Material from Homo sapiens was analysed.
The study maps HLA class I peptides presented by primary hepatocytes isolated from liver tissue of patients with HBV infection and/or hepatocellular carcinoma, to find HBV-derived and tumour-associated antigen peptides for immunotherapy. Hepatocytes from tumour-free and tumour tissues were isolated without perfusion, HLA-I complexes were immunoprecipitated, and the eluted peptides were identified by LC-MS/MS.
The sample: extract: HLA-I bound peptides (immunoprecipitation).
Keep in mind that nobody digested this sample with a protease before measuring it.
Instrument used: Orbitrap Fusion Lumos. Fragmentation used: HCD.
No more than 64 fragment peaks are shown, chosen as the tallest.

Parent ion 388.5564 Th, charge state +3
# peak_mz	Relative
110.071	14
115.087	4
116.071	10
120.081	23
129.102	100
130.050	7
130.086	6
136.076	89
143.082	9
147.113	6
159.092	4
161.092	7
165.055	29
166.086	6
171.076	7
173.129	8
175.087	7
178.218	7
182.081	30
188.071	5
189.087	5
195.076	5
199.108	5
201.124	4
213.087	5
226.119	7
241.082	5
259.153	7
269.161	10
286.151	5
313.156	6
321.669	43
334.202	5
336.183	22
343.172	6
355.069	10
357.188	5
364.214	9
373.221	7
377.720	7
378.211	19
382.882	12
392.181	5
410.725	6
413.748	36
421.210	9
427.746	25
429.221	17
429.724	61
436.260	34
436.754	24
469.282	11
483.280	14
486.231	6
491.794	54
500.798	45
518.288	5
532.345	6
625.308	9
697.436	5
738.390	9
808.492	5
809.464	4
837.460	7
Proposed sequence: REAERLVKY (confident, 99%)
Chemical formula: C51H86N16O15
Theoretical neutral mass: 1162.6459 Da
Precursor mass error: +1.3 ppm
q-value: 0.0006
Source protein: NADH dehydrogenase [ubiquinone] 1 beta subcomplex subunit 11, mitochondrial (NDUFB11, Q9NX14)
Neutral mass: 1162.647 Da
Order not shown by the fragments: R1-E2
Peak annotations: [(136.076, "Imm-Y"), (182.081, "y1"), (286.151, "b2"), (313.156, "b5-NH3²⁺"), (321.669, "b5²⁺"), (357.188, "b3"), (378.211, "b6²⁺"), (382.882, "precursor-NH3³⁺"), (427.746, "b7²⁺"), (483.280, "b8-NH3²⁺"), (486.231, "b4"), (491.794, "b8²⁺"), (625.308, "b5-NH3"), (738.390, "b6-NH3"), (837.460, "b7-NH3")]